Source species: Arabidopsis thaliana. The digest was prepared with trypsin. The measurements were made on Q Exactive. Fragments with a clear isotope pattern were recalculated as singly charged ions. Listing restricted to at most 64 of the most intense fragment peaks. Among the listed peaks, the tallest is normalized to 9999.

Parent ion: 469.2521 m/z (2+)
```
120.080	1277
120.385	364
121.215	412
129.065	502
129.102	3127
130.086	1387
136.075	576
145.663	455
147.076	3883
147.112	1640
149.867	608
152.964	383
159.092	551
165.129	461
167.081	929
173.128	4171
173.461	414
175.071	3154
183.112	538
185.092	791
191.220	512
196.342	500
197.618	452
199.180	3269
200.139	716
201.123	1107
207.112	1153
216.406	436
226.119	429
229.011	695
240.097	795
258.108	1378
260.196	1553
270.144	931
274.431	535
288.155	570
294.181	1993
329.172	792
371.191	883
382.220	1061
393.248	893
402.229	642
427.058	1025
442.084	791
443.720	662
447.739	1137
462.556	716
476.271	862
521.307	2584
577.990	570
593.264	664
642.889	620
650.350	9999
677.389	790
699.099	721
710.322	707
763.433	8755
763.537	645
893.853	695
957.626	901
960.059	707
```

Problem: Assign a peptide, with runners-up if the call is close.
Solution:
#1 SSIEQVFK (almost certain)

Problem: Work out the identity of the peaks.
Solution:
ion	m/z
y1	147.112
y2	294.181
y3	393.248
y4	521.307
y5	650.350
y6	763.433
y6(2+)	382.220
b2	175.071
b3	288.155
y1-18	129.102
y1-17	130.086
b3-18	270.144
a2	147.076
int(SI-28)	173.128
int(SI-18)	183.112
int(SI)	201.123
int(EQ-18)	240.097
int(EQ)	258.108
int(IEQ)	371.191
imm F	120.080